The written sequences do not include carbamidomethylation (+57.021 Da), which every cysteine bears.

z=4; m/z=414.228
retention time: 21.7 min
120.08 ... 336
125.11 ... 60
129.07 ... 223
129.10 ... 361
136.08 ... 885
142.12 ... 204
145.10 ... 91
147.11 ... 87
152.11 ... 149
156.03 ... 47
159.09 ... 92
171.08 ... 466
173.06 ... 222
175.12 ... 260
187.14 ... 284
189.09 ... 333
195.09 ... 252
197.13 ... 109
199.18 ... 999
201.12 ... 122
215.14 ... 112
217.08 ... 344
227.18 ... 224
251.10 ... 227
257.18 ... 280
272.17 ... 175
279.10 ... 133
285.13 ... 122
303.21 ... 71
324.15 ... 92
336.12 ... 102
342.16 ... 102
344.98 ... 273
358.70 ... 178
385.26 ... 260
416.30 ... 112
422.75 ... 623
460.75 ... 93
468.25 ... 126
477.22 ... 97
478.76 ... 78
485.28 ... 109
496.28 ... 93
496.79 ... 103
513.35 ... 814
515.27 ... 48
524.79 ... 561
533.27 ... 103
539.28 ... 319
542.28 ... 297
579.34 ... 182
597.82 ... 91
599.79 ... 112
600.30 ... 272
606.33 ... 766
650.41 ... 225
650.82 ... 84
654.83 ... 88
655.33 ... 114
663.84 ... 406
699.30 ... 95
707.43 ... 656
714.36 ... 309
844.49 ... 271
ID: ILTDYGFHGHPLRK
Estimated probability: 0.99
Competing matches: n/a
Mods: none; Monoisotopic mass: 1652.8787 Da; Share of listed intensity explained: 63%; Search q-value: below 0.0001; Organism: Caulobacter vibrioides; Measured neutral mass: 1652.883 Da; Order not shown by the fragments: D4-Y5
Fragment assignments:
199.18,a2
136.08,Y immonium
513.35,y4
707.43,y6
422.75,y7 2+
524.79,y9 2+
663.84,y11 2+
129.10,y1-H2O
217.08,int TD
120.08,F immonium
189.09,int TD-CO
714.36,y12 2+
187.14,int LT-CO
257.18,y4 2+
844.49,y7
195.09,int HG
251.10,int DY-CO
650.41,y5
227.18,b2
279.10,int DY
285.13,int FH
655.33,y11-NH3 2+
215.14,int LT
416.30,y3
197.13,int LT-H2O
496.79,y8 2+ M+1
336.12,int DYG
342.16,int GFH
496.28,y8 2+
597.82,y10-NH3 2+
654.83,y11-H2O 2+
147.11,y1
303.21,y2

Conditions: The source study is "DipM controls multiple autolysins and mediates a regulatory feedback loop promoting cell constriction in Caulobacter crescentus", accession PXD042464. The material is from Caulobacter vibrioides. The sample: strain: NA1000 derivative; material: cells; extract: anti-FLAG co-immunoprecipitation after formaldehyde crosslinking. The peptides result from digestion with trypsin. The fragmentation method was HCD, and the measurements were made on Q Exactive Plus.